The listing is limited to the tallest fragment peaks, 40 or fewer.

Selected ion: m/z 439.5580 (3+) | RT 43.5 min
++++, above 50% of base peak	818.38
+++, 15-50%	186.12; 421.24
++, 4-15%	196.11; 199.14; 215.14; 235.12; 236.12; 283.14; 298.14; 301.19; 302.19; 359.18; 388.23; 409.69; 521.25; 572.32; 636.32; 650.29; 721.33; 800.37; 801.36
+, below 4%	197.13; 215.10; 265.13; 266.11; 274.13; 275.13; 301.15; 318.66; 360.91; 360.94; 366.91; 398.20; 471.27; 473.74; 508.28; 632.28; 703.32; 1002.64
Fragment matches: y4+ (521.25); y5+ (650.29); y6+ (721.33); y7+ (818.38); y7++ (409.69); y8++ (473.74); b2+ (199.14); y2-H2O+ (359.18); y5-H2O+ (632.28); y6-H2O+ (703.32); y7-H2O+ (800.37); y7-NH3+ (801.36); internal GK (186.12); internal VD (215.10); internal PAE (298.14); internal DGK (301.15); internal DGKP (398.20)
Putative peptide: VVDGKPAEGSW(ox)R
Confidence in the match: 70%

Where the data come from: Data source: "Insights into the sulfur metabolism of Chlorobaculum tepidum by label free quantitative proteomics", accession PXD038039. This sample is of Chlorobaculum tepidum TLS origin. Conditions of this sample: material: whole cell lysate; time: 40 hours post incubation. For digestion, trypsin was used. For these spectra the fragmentation method was HCD.